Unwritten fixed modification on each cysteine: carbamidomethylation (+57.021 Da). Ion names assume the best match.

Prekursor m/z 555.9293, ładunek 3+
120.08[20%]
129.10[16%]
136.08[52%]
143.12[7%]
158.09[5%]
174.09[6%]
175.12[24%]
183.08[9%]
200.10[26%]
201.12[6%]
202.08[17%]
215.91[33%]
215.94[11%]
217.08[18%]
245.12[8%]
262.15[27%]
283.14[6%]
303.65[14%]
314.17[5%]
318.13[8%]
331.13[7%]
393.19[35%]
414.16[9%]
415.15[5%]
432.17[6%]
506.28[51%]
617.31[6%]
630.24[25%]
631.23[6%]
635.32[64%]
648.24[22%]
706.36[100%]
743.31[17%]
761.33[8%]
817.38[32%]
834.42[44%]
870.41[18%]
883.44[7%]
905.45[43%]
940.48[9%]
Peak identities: y1-NH3 at 158.09 | a2 at 174.09 | y1 at 175.12 | internal-AQ at 200.10 | b2 at 202.08 | internal-SE at 217.08 | y2-NH3 at 245.12 | y2 at 262.15 | internal-AEL at 314.17 | internal-SET at 318.13 | b3 at 331.13 | y3 at 393.19 | b4-H2O at 414.16 | b4-NH3 at 415.15 | b4 at 432.17 | y4 at 506.28 | y5-H2O at 617.31 | b6-H2O at 630.24 | y5 at 635.32 | b6 at 648.24 | y6 at 706.36 | b7-H2O at 743.31 | b7 at 761.33 | y7-NH3 at 817.38 | y7 at 834.42 | y8 at 905.45
Call: NSETDTIAQAELMSR, 0.99
Monoisotopic mass: 1664.7676 Da; Explained intensity: 74%; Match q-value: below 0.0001; Taxon: Streptococcus mutans; Neutral mass: 1664.766 Da; Residues whose order the peaks leave open: N1-S2, D5-T6

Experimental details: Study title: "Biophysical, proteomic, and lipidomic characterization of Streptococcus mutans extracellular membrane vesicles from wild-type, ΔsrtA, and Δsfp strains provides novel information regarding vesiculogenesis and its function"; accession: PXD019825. Sample source (organism): Streptococcus mutans serotype C. Conditions of this sample: material: cytoplasmic membrane; medium: Terleckyj defined medium; genotype: sfp deletion. Cleavage enzyme: trypsin. The data come from Q Exactive HF.